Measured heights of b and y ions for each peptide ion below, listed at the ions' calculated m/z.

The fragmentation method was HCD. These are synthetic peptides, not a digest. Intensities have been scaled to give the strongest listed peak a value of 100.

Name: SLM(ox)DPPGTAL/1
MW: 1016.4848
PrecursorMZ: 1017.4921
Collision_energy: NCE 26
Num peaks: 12
201.123 1 b2
348.159 1 b3
458.261 9 y5
463.186 3 b4
555.314 100 y6
560.238 7 b5
657.291 2 b6
670.341 12 y7
714.313 5 b7
815.360 22 b8
817.376 3 y8
886.398 15 b9

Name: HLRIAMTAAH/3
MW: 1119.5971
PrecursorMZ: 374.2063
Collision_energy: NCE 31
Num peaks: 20
156.077 100 y1
200.103 3 y4^2
204.129 5 b3^2
227.114 7 y2
251.150 4 b2
296.190 8 b5^2
298.151 2 y3
361.710 7 b6^2
399.199 4 y4
407.251 1 b3
412.234 17 b7^2
447.753 9 b8^2
483.271 2 b9^2
492.276 9 y9^2
530.239 1 y5
591.373 4 b5
601.276 1 y6
722.413 4 b6
823.461 4 b7
894.498 7 b8

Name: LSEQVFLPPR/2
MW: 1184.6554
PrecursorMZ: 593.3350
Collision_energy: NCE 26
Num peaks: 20
175.119 3 y1
201.123 6 b2
272.172 3 y2
330.166 2 b3
364.726 1 y6^2
369.224 100 y3
428.756 2 y7^2
458.225 12 b4
482.309 23 y4
493.277 3 y8^2
536.793 1 y9^2
557.293 12 b5
629.377 70 y5
704.361 10 b6
728.445 29 y6
817.445 9 b7
856.504 14 y7
914.498 1 b8
985.547 8 y8
1072.579 8 y9

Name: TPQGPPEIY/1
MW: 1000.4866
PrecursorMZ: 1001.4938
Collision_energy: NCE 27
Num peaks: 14
182.081 1 y1
199.108 2 b2
295.165 1 y2
327.166 3 b3
384.188 8 b4
481.241 9 b5
521.261 6 y4
578.293 2 b6
618.313 100 y5
675.335 25 y6
707.336 20 b7
803.393 11 y7
820.420 35 b8
900.446 14 y8

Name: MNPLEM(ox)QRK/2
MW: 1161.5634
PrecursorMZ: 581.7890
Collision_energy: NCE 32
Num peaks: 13
147.113 29 y1
246.091 33 b2
303.214 5 y2
343.143 4 b3
410.721 8 y6^2
431.272 5 y3
459.247 100 y7^2
516.269 16 y8^2
578.308 9 y4
707.350 22 y5
820.435 12 y6
917.487 49 y7
1031.530 3 y8

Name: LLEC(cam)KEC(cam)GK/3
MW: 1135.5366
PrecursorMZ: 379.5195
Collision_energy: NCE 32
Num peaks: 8
147.113 100 y1
204.134 42 y2
364.165 60 y3
391.170 52 y6^2
493.208 38 y4
512.234 37 y8^2
621.302 27 y5
781.333 33 y6

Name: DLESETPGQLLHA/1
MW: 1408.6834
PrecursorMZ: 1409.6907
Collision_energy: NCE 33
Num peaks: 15
227.114 96 y2
229.118 11 b2
340.198 34 y3
358.161 18 b3
445.193 7 b4
453.282 25 y4
574.235 6 b5
581.341 6 y5
638.362 8 y6
675.283 30 b6
735.415 100 y7
836.462 17 y8
957.416 5 b9
1052.537 6 y10
1070.500 7 b10

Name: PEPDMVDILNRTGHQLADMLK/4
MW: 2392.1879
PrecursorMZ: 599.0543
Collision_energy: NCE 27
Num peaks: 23
147.113 5 y1
227.103 37 b2
391.237 5 y3
537.300 10 y14^3
568.611 4 b15^3
570.223 4 b5
575.642 2 y15^3
577.301 5 y5
668.327 4 b18^3
690.385 3 y6
690.687 3 y18^3
692.362 8 y12^2
723.038 100 y19^3
748.904 9 y13^2
766.052 4 y20^3
784.318 4 b7
788.383 3 b14^2
805.446 5 y14^2
862.959 12 y15^2
912.493 5 y16^2
978.014 3 y17^2
1012.524 2 y9
1035.527 4 y18^2